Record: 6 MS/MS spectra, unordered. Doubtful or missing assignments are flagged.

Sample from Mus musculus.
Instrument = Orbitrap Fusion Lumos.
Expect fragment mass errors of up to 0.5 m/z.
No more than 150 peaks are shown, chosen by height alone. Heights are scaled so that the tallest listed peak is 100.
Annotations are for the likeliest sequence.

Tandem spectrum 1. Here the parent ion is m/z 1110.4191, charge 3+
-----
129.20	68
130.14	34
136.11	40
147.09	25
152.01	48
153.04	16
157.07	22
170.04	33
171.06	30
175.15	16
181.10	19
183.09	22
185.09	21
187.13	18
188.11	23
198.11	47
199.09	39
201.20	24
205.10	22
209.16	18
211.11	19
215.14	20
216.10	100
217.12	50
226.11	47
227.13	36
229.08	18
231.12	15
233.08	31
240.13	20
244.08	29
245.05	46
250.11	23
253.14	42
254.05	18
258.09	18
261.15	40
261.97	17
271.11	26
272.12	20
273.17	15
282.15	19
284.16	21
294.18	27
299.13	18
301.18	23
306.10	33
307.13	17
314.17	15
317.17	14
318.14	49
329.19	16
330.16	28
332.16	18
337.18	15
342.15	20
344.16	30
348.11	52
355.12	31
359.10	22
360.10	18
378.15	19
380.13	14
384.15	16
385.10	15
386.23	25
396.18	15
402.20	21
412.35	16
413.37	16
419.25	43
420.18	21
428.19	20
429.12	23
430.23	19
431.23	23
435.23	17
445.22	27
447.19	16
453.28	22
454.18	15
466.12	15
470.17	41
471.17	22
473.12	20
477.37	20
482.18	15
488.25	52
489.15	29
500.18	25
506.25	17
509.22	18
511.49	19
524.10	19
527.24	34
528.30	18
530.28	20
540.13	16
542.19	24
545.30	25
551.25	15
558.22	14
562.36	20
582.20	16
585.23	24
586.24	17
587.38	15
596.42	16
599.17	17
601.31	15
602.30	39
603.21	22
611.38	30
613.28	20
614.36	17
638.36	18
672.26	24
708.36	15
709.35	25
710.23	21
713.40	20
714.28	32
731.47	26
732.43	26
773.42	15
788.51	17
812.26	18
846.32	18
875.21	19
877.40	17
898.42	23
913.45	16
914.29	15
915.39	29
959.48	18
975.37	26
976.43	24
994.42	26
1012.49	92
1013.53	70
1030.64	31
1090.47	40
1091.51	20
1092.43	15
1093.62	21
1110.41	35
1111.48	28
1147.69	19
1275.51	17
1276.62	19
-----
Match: unknown

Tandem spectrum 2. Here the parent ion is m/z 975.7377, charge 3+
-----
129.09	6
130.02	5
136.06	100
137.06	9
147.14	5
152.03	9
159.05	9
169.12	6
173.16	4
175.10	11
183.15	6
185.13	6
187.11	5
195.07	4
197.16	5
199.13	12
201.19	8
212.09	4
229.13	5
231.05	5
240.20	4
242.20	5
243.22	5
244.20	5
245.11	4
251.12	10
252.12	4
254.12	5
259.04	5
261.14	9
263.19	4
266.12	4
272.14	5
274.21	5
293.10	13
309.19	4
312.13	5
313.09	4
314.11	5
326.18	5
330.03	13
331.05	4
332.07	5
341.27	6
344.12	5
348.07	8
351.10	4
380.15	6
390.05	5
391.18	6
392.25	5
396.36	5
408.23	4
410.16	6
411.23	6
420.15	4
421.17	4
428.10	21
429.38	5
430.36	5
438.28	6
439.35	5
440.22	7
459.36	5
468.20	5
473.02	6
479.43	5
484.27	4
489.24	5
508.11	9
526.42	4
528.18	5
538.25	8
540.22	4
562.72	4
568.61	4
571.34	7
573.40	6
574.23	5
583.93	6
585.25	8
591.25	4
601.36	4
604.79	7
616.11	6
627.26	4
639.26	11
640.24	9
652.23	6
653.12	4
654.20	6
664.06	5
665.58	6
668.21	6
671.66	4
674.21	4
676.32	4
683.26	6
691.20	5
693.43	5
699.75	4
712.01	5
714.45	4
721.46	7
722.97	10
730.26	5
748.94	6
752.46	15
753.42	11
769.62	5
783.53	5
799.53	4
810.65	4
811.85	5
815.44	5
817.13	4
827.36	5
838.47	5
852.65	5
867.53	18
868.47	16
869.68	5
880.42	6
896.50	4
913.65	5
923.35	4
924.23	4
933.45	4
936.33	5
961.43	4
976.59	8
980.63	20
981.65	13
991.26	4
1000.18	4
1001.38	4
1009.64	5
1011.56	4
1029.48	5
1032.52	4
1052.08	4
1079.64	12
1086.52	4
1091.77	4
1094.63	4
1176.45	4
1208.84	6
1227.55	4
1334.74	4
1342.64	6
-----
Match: not identified

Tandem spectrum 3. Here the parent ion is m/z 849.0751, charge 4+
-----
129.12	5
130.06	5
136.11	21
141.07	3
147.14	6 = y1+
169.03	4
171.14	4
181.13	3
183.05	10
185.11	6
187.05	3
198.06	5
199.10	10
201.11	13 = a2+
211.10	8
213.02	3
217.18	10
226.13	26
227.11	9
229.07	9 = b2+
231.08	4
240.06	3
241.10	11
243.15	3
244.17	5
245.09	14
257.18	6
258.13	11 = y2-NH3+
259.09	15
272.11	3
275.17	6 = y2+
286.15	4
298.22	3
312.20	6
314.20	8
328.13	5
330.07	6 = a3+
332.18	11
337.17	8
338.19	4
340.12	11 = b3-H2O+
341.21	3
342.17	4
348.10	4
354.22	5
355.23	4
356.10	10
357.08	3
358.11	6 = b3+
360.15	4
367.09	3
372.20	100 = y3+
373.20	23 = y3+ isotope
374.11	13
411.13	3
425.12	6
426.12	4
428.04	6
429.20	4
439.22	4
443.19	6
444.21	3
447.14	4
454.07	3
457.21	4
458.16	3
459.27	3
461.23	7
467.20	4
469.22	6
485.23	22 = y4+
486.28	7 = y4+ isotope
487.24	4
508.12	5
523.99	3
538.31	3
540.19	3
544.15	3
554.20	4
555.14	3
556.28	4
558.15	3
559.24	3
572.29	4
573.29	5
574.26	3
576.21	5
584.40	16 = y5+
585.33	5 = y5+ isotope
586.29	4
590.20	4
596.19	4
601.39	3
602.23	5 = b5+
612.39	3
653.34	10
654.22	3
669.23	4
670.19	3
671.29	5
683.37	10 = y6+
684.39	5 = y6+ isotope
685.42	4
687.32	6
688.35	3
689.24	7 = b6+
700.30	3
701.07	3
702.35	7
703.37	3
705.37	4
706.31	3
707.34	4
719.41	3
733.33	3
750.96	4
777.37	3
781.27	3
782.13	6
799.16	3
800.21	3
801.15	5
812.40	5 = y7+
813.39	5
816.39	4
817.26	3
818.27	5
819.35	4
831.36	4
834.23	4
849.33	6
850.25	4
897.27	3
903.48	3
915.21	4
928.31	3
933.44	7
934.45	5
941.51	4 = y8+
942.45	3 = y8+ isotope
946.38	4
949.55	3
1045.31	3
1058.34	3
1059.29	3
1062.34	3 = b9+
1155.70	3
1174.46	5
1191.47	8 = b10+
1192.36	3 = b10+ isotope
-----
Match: EVEEDSEDEEMS[+79.9663]EDEDDSSGEEEVVIPQK
ID confidence: uncertain
Close rivals: EVEEDSEDEEMSEDEDDS[+79.9663]SGEEEVVIPQK (outside chance); EVEEDSEDEEMSEDEDDSS[+79.9663]GEEEVVIPQK (outside chance)

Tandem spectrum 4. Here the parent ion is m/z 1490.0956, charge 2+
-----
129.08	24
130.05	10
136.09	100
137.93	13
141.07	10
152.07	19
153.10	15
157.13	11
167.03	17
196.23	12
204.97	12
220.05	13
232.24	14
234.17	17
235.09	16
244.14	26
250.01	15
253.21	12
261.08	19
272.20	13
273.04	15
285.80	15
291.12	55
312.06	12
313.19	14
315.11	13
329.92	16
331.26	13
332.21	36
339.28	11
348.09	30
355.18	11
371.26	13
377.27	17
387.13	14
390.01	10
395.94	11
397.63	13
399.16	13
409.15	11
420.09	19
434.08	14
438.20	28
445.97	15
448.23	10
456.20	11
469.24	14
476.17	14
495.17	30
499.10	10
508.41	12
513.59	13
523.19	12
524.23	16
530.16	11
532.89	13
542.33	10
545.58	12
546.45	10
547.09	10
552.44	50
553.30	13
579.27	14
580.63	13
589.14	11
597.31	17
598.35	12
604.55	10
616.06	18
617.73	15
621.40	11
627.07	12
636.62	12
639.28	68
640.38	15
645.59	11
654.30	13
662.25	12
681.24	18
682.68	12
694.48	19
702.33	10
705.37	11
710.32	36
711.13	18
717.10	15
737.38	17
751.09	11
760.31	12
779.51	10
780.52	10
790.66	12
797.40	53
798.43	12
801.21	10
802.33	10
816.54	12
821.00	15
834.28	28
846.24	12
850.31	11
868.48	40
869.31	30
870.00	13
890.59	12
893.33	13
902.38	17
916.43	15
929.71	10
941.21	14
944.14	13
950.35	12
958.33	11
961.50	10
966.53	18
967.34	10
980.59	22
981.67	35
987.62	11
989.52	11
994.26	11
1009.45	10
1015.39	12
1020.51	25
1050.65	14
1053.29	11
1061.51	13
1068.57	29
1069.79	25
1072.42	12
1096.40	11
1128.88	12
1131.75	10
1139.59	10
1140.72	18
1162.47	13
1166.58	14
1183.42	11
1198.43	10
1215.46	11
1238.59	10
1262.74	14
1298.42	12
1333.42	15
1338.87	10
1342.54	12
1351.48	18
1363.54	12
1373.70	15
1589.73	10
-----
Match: no reliable match

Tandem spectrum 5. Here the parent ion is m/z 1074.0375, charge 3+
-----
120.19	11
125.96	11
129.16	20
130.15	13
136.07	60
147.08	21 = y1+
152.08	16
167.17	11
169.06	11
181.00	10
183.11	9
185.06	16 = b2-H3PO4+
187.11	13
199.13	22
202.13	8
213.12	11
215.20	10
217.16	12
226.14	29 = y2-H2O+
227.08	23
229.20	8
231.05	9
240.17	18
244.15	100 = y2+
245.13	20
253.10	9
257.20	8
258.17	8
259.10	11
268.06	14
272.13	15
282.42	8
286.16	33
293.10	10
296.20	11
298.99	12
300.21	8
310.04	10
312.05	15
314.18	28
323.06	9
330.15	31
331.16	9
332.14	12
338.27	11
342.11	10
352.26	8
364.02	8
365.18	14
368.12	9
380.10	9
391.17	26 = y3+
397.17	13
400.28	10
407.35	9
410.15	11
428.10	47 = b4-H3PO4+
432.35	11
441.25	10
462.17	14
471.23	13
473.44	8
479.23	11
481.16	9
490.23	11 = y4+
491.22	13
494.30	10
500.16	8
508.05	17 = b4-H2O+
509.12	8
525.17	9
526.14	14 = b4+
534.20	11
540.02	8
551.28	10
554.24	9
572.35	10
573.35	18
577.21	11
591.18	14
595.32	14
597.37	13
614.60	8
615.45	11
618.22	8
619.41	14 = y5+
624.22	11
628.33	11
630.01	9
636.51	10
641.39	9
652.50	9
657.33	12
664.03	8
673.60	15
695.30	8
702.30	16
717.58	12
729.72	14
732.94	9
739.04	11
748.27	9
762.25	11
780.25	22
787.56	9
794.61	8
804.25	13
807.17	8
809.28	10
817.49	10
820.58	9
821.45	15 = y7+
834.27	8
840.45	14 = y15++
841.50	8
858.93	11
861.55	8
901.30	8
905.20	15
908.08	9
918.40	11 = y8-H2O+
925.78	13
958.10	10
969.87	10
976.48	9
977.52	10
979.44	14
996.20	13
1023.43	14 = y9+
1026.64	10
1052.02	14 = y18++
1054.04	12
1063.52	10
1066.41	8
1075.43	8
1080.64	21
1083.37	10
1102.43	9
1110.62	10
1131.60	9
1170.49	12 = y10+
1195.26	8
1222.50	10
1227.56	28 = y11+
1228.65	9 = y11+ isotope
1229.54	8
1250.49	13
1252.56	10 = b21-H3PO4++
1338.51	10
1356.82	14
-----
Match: DS[+79.9663]ENS[+79.9663]S[+79.9663]EEEFFDAHEGFSDSDEVFPK
ID confidence: secure
Molecular formula: C128H177N30O62P3
Calculated mass: 3219.0832 Da
Intensity explained: 21%

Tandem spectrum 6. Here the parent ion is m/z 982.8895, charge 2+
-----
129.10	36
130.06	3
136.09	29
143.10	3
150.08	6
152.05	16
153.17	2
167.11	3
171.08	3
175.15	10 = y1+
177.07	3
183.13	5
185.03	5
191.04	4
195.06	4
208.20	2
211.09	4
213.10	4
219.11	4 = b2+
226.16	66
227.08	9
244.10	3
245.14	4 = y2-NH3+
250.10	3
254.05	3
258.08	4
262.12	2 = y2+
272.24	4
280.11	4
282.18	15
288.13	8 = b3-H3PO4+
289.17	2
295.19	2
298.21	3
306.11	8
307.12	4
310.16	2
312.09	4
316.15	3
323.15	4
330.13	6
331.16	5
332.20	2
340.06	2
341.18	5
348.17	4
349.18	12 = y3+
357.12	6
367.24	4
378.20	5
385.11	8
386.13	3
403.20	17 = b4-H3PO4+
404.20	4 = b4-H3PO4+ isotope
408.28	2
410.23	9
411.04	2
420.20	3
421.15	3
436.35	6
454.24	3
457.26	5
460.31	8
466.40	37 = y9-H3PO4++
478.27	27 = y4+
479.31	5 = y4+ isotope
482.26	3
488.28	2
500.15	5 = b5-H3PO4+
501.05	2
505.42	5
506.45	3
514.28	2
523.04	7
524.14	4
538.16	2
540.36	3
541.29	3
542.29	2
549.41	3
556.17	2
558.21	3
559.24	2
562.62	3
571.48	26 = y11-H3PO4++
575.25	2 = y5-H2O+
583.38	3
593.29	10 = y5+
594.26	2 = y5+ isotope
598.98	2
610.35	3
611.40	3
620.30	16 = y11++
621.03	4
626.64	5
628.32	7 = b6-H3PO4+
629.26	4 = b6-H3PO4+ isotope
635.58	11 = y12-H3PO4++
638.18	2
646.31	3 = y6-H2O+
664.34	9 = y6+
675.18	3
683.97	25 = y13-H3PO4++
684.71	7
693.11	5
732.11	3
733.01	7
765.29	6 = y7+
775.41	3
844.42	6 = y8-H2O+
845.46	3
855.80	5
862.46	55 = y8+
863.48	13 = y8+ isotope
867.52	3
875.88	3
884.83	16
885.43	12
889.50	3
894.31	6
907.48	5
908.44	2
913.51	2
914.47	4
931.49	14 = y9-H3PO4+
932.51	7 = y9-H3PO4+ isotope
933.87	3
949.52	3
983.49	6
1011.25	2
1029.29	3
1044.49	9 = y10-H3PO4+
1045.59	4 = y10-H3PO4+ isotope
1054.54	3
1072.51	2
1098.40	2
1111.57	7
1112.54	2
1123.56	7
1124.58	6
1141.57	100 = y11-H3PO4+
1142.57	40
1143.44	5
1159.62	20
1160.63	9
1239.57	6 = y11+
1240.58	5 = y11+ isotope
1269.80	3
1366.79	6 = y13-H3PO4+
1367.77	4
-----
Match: SMS[+79.9663]DPKPLS[+79.9663]PTADESSR
ID confidence: uncertain
Close rivals: S[+79.9663]MSDPKPLS[+79.9663]PTADESSR (outside chance)